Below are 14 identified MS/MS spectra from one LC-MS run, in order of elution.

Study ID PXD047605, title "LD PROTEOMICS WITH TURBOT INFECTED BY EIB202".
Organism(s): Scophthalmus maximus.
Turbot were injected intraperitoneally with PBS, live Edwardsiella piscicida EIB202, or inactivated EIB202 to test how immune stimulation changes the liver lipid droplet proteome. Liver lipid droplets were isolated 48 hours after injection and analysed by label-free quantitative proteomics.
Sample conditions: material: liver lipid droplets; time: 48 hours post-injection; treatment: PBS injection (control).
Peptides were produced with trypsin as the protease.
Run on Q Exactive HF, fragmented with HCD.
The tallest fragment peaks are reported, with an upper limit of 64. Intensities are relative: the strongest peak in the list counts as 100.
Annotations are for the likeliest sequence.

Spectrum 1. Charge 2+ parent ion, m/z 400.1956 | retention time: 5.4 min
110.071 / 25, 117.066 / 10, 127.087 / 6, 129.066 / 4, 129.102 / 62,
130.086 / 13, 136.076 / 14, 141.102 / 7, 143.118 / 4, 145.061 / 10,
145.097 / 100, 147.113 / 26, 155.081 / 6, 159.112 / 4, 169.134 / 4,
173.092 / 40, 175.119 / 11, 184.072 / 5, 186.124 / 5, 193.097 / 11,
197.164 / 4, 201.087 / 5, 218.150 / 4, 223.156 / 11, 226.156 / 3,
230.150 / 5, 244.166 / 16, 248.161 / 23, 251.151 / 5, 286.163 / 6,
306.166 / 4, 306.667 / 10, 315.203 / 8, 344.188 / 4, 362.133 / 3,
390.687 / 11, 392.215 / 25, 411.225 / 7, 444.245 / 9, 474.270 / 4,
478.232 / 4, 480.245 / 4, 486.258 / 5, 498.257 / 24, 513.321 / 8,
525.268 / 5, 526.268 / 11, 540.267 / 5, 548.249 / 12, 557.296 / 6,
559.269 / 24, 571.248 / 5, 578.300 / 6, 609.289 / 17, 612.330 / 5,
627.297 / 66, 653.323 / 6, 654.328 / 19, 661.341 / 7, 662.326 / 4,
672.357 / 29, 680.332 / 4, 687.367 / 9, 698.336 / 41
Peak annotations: y1 147.11; y2 248.16; y3 411.23; y4 498.26; y5 627.30; y6 698.34; b2 173.09; y1-H2O 129.10; y1-NH3 130.09; y2-H2O 230.15; y4-H2O 480.25; y5-H2O 609.29; y6-H2O 680.33; b2-H2O 155.08; a2 145.10; internal AE 201.09; Imm-Y 136.08
Ranking:
1. TAESYTK (confidence 99%)
Molecular formula: C34H54N8O14 | Share of listed intensity explained: 53%

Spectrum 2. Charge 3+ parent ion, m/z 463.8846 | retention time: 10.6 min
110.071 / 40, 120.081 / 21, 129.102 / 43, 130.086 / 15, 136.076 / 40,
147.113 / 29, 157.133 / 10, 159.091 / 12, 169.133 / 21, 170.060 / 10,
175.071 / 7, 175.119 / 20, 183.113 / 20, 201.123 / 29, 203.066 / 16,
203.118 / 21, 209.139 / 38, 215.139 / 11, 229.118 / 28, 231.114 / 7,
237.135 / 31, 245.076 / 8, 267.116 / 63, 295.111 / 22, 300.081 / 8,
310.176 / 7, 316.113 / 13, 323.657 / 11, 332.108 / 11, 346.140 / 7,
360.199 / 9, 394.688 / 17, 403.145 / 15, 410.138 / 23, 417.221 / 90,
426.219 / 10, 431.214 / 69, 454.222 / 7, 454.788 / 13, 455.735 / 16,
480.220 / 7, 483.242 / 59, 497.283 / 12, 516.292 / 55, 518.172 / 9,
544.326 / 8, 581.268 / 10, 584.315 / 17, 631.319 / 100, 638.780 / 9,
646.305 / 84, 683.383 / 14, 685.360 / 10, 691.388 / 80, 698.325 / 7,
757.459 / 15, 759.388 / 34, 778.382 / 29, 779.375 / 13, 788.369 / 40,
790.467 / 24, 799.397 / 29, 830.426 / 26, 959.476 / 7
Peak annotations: y1 175.12; y4 426.22; y5 483.24; y6 646.31; y6++ 323.66; y7 759.39; y8 830.43; y9 959.48; y11++ 581.27; y12++ 638.78; b2 229.12; a2 201.12; internal DEA 316.11; internal SDE 332.11; internal SDEA 403.15; Imm-H 110.07; Imm-Y 136.08
Ranking:
1. LDSDEALYGGHGR (confidence 99%)
Molecular formula: C58H88N18O22 | Share of listed intensity explained: 28%
Likely co-fragmented peptide: M[+15.9949]FDVGGQR, 2+, precursor 463.21. Ions: b2 295.11; y3 360.20; b3 410.14; y4 417.22; y5 516.29; y6 631.32; y7 778.38

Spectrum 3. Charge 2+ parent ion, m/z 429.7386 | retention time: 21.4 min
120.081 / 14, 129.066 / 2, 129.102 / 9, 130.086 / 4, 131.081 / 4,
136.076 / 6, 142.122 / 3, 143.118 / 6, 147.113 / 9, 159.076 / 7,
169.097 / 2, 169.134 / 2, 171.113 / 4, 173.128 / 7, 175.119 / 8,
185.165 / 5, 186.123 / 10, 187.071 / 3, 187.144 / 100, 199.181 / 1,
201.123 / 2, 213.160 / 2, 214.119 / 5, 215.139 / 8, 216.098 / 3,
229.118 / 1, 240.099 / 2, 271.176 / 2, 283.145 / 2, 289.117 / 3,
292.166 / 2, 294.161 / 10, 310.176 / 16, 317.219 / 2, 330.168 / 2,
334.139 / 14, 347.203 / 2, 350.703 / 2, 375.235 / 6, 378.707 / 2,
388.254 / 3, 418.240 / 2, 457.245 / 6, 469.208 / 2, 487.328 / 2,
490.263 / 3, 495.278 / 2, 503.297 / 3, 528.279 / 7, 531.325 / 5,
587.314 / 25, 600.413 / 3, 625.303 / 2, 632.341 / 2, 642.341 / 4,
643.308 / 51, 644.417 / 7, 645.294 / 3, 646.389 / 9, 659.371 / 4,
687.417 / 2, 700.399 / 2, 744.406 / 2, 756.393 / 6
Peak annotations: y1 175.12; y3 375.24; y4 490.26; y5 587.31; y5++ 294.16; y6 700.40; y6++ 350.70; b2 159.08; a2 131.08
Ranking:
1. SALPDLSR (confidence 90%)
Molecular formula: C36H63N11O13 | Share of listed intensity explained: 15%

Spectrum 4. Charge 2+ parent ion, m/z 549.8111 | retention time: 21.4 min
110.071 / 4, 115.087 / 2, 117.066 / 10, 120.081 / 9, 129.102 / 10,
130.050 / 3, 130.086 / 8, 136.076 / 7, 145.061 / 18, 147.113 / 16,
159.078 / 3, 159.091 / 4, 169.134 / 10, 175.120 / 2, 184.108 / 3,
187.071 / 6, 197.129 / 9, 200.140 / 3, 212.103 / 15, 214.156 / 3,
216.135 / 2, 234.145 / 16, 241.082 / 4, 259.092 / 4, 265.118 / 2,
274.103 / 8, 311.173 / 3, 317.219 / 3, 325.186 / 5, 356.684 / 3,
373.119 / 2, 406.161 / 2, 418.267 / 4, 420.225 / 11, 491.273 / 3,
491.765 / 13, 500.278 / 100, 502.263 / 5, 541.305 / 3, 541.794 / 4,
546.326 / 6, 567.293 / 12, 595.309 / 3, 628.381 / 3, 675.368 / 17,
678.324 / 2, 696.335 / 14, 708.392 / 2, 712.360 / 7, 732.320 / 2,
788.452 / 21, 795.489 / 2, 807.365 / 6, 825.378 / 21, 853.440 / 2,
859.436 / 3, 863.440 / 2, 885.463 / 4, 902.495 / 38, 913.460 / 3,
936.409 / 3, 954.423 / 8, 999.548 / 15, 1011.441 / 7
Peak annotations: y1 147.11; y3 317.22; y4 418.27; y5 546.33; y6 675.37; y7 788.45; y8 902.50; y9 999.55; y9++ 500.28; b2 197.13; b3 311.17; y1-H2O 129.10; y1-NH3 130.09; y8-NH3 885.46; y9-H2O++ 491.27; y9-NH3++ 491.77; a2 169.13; internal TG 159.08; internal PN-CO 184.11; internal PN 212.10; internal PNL 325.19
Ranking:
1. VPNLEQTGIK (confidence 99%)
Molecular formula: C48H83N13O16 | Share of listed intensity explained: 57%
Likely co-fragmented peptide: SGEEEFWSK, 2+, precursor 549.74. Ions: b2 145.06; y2 234.15; b3 274.10; y3 420.23; y4 567.29; y5 696.34; y6 825.38; y7 954.42; y8 1011.44

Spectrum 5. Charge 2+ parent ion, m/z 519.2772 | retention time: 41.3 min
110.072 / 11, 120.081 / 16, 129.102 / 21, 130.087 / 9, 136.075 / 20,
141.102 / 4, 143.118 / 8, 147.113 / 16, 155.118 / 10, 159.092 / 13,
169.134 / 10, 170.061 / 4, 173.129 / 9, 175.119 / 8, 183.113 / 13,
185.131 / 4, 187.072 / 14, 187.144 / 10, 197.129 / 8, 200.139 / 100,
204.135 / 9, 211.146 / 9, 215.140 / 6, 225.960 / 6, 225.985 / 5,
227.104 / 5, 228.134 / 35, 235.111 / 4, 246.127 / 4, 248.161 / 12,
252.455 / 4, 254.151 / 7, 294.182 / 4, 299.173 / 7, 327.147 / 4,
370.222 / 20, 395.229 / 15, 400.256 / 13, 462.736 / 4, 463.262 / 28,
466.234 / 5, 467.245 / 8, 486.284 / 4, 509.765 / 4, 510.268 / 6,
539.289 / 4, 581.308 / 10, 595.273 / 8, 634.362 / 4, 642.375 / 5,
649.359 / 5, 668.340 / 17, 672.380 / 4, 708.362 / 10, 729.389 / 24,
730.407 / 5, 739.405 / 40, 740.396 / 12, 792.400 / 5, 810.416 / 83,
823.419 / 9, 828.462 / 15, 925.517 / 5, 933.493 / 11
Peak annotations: y1 147.11; y2 248.16; y3 395.23; y4 581.31; y5 668.34; y7 810.42; b2 228.13; b3 299.17; y1-H2O 129.10; y1-NH3 130.09; y7-H2O 792.40; a2 200.14; precursor-H2O++ 510.27; internal LA 185.13; Imm-F 120.08; Imm-W 159.09
Ranking:
1. NLAASWFTK (confidence 99%)
Molecular formula: C49H72N12O13 | Share of listed intensity explained: 45%

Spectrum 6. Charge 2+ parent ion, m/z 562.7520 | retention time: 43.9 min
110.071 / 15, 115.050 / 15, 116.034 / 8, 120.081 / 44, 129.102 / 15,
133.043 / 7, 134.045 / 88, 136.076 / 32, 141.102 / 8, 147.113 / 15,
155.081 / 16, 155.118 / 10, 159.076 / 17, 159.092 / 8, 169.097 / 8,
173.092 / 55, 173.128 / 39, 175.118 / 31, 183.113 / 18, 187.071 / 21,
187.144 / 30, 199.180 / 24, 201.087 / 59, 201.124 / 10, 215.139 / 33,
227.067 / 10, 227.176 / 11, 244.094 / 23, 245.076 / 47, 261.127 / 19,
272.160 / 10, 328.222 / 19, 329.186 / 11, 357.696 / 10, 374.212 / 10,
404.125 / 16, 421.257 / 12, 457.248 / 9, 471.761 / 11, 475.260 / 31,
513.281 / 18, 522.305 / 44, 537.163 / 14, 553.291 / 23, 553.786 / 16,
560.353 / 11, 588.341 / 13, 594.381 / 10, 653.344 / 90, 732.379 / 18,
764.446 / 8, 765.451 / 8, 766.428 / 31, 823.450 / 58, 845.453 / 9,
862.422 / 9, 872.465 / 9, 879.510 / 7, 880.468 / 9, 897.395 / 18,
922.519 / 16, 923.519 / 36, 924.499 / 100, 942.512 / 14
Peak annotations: y1 134.05; y5 537.16; b2 215.14; b3 328.22; b4 475.26; b5 588.34; b8 862.42; y1-H2O 116.03; y2-H2O 245.08; b4-H2O 457.25; a2 187.14; internal GGE 244.09; internal LLM[+15.9949] 374.21; internal C[+57.0215]GGE 404.13; Imm-C(cam) 133.04
Ranking:
1. TLLM[+15.9949]LC[+57.0215]GGED (confidence 99%)
Molecular formula: C45H77N11O18S2 | Share of listed intensity explained: 24%
Likely co-fragmented peptide: AETGLMTFVR, 2+, precursor 562.79. Ions: y1 175.12; b2 201.09; y3 421.26; y4 522.31; y5 653.34; y6 766.43; y7 823.45; y8 924.50

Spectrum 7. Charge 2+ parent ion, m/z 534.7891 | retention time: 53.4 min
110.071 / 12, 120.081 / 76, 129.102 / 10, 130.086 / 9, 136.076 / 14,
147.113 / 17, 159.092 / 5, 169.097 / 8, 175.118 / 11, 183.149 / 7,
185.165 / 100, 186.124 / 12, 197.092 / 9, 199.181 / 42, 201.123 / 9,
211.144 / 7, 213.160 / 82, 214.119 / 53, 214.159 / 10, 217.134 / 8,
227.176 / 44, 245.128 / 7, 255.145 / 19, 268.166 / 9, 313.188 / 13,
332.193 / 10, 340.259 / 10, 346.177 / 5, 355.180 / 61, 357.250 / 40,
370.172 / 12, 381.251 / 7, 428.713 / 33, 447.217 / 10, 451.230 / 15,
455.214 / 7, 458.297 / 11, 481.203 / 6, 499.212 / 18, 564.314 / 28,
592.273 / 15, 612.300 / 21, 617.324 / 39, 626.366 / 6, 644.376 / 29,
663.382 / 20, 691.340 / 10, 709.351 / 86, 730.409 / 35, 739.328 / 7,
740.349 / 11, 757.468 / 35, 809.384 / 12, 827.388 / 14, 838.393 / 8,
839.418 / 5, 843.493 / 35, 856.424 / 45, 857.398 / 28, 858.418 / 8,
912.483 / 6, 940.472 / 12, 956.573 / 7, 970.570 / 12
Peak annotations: y2 255.15; y3 370.17; y4 499.21; y5 612.30; y6 709.35; y6++ 355.18; y7 856.42; y7++ 428.71; b2 213.16; y4-H2O 481.20; y6-H2O 691.34; y6-H2O++ 346.18; a2 185.17; internal PI-CO 183.15; internal PI 211.14; internal FP-CO 217.13; internal FP 245.13; internal PIED 455.21; internal PIEDH 592.27; Imm-H 110.07; Imm-F 120.08
Ranking:
1. LVFPIEDHV (confidence 99%)
Molecular formula: C51H77N11O14 | Share of listed intensity explained: 46%
Likely co-fragmented peptide: VNVLWTPLK, 2+, precursor 535.32. Ions: y1 147.11; b2 214.12; b3 313.19; y3 357.25; y4 458.30; y5 644.38; y8 970.57

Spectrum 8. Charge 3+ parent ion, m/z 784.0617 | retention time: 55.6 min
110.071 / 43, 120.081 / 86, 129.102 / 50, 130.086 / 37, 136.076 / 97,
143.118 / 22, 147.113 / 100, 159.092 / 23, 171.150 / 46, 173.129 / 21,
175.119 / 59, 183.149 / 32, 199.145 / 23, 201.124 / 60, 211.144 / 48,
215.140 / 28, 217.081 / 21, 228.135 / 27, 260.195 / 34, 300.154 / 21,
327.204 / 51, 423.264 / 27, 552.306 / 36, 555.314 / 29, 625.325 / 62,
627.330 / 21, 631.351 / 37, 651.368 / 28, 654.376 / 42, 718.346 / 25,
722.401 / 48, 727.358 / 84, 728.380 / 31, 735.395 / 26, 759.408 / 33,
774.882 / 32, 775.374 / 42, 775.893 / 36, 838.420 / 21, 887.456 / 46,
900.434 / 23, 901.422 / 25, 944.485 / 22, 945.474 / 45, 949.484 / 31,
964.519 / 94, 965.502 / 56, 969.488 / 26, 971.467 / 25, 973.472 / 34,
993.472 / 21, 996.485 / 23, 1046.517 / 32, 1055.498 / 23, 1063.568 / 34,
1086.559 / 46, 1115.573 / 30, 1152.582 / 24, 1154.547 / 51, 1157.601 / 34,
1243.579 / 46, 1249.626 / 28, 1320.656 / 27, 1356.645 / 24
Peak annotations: y1 147.11; y2 260.20; y3 423.26; y4 552.31; y5 651.37; y6 722.40; y8 964.52; y9 1063.57; y11 1320.66; b2 199.15; b3 327.20; b5 555.31; b6 654.38; y1-H2O 129.10; y1-NH3 130.09; a2 171.15; internal AVE 300.15; Imm-Y 136.08
Ranking:
1. VVQLDVC[+57.0215]SEEQVNQAVEYIK (confidence 99%)
Molecular formula: C101H164N26O36S | Share of listed intensity explained: 33%

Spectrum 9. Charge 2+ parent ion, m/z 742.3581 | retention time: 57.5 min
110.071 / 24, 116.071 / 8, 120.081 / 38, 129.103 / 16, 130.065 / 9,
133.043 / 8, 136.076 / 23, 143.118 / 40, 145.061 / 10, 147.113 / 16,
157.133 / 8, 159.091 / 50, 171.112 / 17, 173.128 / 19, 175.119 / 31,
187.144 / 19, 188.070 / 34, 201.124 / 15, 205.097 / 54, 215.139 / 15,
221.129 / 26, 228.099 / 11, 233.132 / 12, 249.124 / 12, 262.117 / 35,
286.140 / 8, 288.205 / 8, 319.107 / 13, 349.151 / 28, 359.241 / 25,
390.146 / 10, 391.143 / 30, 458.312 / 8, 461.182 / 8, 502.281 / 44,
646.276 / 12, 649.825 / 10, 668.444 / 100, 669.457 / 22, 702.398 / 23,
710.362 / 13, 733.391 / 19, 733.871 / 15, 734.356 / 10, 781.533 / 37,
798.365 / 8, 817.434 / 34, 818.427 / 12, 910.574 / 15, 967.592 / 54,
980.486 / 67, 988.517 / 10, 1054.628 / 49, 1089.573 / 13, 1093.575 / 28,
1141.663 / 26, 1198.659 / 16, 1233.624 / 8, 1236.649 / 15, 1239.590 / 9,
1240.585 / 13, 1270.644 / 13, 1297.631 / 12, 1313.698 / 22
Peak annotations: y1 175.12; y4 502.28; y6 702.40; y7 817.43; y8 980.49; y9 1093.58; y11 1297.63; b3 391.14; y11-CH4SO 1233.62; precursor-CH4SO++ 710.36; Imm-Y 136.08; Imm-W 159.09
Ranking:
1. WGM[+15.9949]IYDSIPMVR (confidence 99%)
Molecular formula: C67H102N16O18S2 | Share of listed intensity explained: 26%

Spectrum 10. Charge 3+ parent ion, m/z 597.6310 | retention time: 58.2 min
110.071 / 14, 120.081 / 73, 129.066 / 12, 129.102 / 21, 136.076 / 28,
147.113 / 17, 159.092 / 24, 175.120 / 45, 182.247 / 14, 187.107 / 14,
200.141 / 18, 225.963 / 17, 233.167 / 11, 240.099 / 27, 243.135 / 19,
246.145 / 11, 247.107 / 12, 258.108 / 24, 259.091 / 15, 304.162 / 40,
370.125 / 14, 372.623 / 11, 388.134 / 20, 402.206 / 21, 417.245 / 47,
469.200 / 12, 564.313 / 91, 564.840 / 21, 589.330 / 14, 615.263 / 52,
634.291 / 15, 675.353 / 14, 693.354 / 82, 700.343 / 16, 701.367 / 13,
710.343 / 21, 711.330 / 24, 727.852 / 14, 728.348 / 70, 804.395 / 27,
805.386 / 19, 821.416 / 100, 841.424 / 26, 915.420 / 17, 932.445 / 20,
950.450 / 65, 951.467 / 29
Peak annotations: y1 175.12; y2 304.16; y3 417.25; y4 564.31; y5 693.35; y6 821.42; y7 950.45; b5 615.26; b6 728.35; b7 841.42; y5-H2O 675.35; y6-NH3 804.40; y6-H2O++ 402.21; y7-H2O 932.45; b4-NH3 469.20; b6-H2O 710.34; b6-NH3 711.33; a2 200.14; internal EQ-H2O 240.10; internal EL 243.14; internal EQ 258.11; internal EE 259.09; internal EEE-H2O 370.13; internal EEE 388.13; Imm-F 120.08
Ranking:
1. QVEEELLEQEFLER (confidence 98%)
Molecular formula: C78H123N19O29 | Share of listed intensity explained: 73%

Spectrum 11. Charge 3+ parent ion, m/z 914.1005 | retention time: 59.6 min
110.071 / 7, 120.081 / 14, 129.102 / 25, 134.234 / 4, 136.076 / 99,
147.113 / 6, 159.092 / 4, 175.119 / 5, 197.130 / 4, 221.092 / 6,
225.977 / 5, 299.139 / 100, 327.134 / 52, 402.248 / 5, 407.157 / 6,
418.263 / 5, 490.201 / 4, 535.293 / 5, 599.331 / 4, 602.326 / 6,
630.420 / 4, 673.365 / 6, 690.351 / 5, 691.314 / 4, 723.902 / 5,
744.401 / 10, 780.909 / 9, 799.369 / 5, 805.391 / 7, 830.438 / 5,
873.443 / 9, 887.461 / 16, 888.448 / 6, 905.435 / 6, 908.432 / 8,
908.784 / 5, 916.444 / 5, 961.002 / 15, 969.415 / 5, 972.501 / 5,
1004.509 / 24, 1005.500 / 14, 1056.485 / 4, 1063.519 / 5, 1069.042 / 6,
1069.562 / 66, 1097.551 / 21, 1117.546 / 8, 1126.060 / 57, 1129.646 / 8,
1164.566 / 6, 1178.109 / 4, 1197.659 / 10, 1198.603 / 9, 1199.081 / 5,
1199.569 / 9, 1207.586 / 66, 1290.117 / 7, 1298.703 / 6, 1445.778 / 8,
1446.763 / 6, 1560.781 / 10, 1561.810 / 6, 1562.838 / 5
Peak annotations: y1 175.12; y3 402.25; y5 602.33; y6 673.37; y7 744.40; y8 873.44; y9 972.50; y10 1069.56; y10++ 535.29; y11 1197.66; y11++ 599.33; y12 1298.70; y13 1445.78; y14 1560.78; y14++ 780.91; y15++ 830.44; y16++ 887.46; y17++ 961.00; y18++ 1004.51; y19++ 1069.04; y20++ 1097.55; y21++ 1126.06; y22++ 1207.59; y22+++ 805.39; b2 327.13; b3 490.20; y21-NH3++ 1117.55; y22-NH3++ 1199.08; a2 299.14; precursor-NH3+++ 908.43; internal PV 197.13; internal YG 221.09; internal YGGE 407.16; Imm-F 120.08; Imm-Y 136.08
Ranking:
1. YYYGGESFNVDFTKPVEAAAEINR (confidence 99%)
Molecular formula: C125H178N30O40 | Share of listed intensity explained: 79%

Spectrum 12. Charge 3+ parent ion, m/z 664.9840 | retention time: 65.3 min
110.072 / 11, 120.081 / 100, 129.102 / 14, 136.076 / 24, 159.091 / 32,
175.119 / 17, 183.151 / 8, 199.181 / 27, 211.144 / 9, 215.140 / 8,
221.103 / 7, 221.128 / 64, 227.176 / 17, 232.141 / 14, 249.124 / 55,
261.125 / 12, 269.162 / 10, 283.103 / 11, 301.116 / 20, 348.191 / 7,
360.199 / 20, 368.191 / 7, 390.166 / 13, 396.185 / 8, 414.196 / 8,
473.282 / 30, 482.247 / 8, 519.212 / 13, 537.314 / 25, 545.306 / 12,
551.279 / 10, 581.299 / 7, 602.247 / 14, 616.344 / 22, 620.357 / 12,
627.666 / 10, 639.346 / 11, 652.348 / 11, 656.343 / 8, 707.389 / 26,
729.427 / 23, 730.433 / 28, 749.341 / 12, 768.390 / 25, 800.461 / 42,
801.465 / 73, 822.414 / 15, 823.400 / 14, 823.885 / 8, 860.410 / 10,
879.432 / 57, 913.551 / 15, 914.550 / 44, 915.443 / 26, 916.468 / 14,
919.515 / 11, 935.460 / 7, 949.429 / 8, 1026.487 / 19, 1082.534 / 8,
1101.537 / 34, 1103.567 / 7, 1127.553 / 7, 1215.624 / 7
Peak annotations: y1 175.12; y2 232.14; y3 360.20; y4 473.28; y5 620.36; y6 707.39; y7 822.41; y8 879.43; y9 1026.49; y10 1127.55; b2 249.12; b3 348.19; b8-H2O 949.43; a2 221.13; internal PYE 390.17; internal PYEE 519.21; Imm-F 120.08; Imm-Y 136.08
Ranking:
1. TFVPYEETFGDSFLQGR (confidence 99%)
Molecular formula: C92H129N21O29 | Share of listed intensity explained: 40% | Protein's organism: Scophthalmus maximus

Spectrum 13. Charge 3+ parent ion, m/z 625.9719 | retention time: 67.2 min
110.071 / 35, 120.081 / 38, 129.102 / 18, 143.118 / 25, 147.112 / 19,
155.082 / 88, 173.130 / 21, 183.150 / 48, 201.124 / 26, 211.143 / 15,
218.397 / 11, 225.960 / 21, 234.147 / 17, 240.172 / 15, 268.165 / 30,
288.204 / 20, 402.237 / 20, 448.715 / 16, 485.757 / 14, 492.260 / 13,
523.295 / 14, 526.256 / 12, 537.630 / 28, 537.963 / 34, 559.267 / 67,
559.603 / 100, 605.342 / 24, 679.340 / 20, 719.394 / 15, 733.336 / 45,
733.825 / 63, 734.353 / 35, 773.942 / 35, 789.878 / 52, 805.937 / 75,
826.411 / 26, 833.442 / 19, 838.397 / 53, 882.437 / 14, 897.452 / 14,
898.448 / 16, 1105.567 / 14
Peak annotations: y2 288.20; y5 679.34; y6 826.41; y7 897.45; y12++ 733.34; y13++ 789.88; y14++ 838.40; y14+++ 559.27; b2 201.12; a2 173.13; Imm-H 110.07; Imm-F 120.08; y14+++ iso1 559.60; y7 iso1 898.45
Ranking:
1. LSPLEAC[+57.0215]AHAFFDELR (confidence 90%)
Molecular formula: C84H126N22O25S | Share of listed intensity explained: 41%

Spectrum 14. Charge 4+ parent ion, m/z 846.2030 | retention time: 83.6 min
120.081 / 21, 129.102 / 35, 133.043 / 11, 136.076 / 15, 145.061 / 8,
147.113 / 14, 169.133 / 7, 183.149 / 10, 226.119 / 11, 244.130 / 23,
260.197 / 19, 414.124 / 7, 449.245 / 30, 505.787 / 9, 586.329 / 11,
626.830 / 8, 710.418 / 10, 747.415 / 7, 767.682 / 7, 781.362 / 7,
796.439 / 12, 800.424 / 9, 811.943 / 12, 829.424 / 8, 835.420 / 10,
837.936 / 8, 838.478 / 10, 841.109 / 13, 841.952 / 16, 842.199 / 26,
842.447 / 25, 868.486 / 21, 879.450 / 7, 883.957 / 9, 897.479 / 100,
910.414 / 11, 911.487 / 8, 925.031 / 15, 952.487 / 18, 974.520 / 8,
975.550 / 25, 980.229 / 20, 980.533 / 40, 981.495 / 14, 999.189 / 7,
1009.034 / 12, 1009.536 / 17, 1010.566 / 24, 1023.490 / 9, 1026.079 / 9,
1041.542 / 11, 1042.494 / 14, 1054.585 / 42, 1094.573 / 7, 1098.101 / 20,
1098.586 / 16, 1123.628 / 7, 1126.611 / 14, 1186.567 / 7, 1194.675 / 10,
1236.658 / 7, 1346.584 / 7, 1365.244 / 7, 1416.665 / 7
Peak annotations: y1 147.11; y2 260.20; y6 710.42; y7 838.48; y15++ 883.96; y16++ 952.49; y17++ 1009.03; b9 911.49; b12++ 626.83; b20++ 1094.57; b28+++ 1041.54; y1-H2O 129.10; precursor-NH3++++ 841.95; Imm-C(cam) 133.04; precursor-NH3++++ iso1 842.20; precursor-NH3++++ iso2 842.45; y17++ iso1 1009.54
Ranking:
1. AEDKPIGTVLNNIIHALC[+57.0215]VEENLQHALELK (confidence 90%)
Molecular formula: C148H245N41O47S | Share of listed intensity explained: 26%